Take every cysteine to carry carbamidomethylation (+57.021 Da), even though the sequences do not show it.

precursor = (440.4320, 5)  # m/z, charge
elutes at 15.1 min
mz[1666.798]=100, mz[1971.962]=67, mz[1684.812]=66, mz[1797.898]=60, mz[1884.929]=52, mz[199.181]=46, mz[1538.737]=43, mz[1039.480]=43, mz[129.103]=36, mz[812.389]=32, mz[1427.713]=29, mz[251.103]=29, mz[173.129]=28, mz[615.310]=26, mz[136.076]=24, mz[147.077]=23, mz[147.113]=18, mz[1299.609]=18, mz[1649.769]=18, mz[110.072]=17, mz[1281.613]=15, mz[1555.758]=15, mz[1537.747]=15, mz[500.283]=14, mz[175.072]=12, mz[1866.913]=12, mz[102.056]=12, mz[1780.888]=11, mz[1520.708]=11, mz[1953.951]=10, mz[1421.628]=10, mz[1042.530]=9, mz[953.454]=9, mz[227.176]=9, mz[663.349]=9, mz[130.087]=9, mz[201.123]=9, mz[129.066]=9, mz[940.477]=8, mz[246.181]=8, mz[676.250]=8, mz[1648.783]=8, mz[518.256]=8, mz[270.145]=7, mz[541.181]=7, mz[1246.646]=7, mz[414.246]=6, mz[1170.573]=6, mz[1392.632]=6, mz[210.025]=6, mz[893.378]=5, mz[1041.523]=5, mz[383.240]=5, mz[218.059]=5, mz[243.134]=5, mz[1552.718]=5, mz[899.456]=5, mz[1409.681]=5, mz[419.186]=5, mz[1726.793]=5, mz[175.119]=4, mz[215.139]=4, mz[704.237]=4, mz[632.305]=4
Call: IISSIEQKEETKGNEEHVK, 99%
Mods: none; Mass error: +0.4 ppm; Share of listed intensity explained: 71%; Bond coverage: 14 of 18; Taxon: Acanthamoeba castellanii
Matched peaks:
102.056: immonium E
110.072: immonium H
129.103: y1-H2O
130.087: y1-NH3
147.077: internal SS-CO
147.113: y1
173.129: internal IS-CO
175.072: internal SS
199.181: a2
201.123: internal IS
215.139: internal IE-CO
227.176: b2
243.134: internal IE
246.181: y2
383.240: y3
812.389: y7
899.456: y15++
940.477: y8
1041.523: y9
1170.573: y10
1281.613: y11-H2O
1299.609: y11
1427.713: y12
1537.747: y13-H2O
1538.737: y13-NH3
1555.758: y13
1666.798: y14-H2O
1684.812: y14
1797.898: y15
1866.913: y16-H2O
1884.929: y16
1953.951: y17-H2O
1971.962: y17

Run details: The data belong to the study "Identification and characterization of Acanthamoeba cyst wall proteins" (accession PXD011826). Sample origin: Acanthamoeba castellanii str. Neff. Proteomic identification of cyst wall proteins of Acanthamoeba castellanii from purified mature cyst walls. Biological replicates were digested in solution or in gel with trypsin or chymotrypsin and analysed by LC-MS/MS to identify lectin families. Recorded for this sample: strain: Neff; material: purified mature cyst walls. Protease for the digest: trypsin.